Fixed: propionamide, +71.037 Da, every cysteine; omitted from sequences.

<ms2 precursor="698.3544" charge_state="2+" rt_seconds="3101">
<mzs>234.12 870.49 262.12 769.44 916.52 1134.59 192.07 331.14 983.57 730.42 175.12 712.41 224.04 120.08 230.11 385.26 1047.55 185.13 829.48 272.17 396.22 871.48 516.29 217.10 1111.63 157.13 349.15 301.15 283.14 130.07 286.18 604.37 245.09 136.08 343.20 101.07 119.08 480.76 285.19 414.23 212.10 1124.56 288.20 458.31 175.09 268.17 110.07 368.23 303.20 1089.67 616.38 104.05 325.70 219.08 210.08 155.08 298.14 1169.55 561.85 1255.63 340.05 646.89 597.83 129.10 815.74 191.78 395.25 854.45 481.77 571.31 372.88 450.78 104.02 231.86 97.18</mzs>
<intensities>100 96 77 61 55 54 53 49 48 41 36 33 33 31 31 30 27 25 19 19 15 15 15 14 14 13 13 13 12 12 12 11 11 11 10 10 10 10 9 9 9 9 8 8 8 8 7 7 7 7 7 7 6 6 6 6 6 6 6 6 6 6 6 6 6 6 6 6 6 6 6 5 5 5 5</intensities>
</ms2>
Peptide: NFSMSVNSAAVLR - 0.99
Modifications: none
Molecular formula: C59H98N18O19S
Calculated monoisotopic mass: 1394.6976 Da
Error: -2.4 ppm
Bonds covered: 9 of 12
Protein's organism: Mus musculus
Neutral mass: 1394.694 Da
Residues whose order the peaks leave open: N1-F2, S8-A9, A10-V11
Fragment annotation:
m/z 234.12: a2
m/z 262.12: b2
m/z 916.52: y9
m/z 1134.59: y11
m/z 331.14: b3-18
m/z 730.42: y7
m/z 175.12: y1
m/z 712.41: y7-18
m/z 120.08: imm. F
m/z 230.11: SAA internal
m/z 1047.55: y10
m/z 829.48: y8
m/z 349.15: b3
m/z 301.15: SVN internal
m/z 283.14: SVN-18 internal
m/z 245.09: b2-17
m/z 212.10: SAA-18 internal
m/z 288.20: y2
m/z 458.31: y4
m/z 616.38: y6
m/z 104.05: imm. M
m/z 219.08: SM internal
Further peaks fit a co-eluting peptide: LATQLTGPVMPIR (2+, m/z 698.90): b2 185.13, b3 286.18, y3 385.26, b4 414.23, y4 516.29, y7 769.44, y8 870.49, y9 983.57, y10 1111.63

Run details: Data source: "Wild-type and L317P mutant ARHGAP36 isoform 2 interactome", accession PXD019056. Biological source: Mus musculus. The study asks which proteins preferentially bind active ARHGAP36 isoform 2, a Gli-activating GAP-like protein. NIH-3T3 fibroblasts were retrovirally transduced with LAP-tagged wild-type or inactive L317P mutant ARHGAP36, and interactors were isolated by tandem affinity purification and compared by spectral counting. Experimental condition: strain: NIH-3T3; material: fibroblast cells; treatment: retroviral transduction of ARHGAP36-LAP; time: 24 hours after transduction; medium: DMEM with 10% calf serum; extract: LAP tandem affinity purification (anti-GFP and S-protein beads), on-bead digest. The protein sample was treated with trypsin for digestion.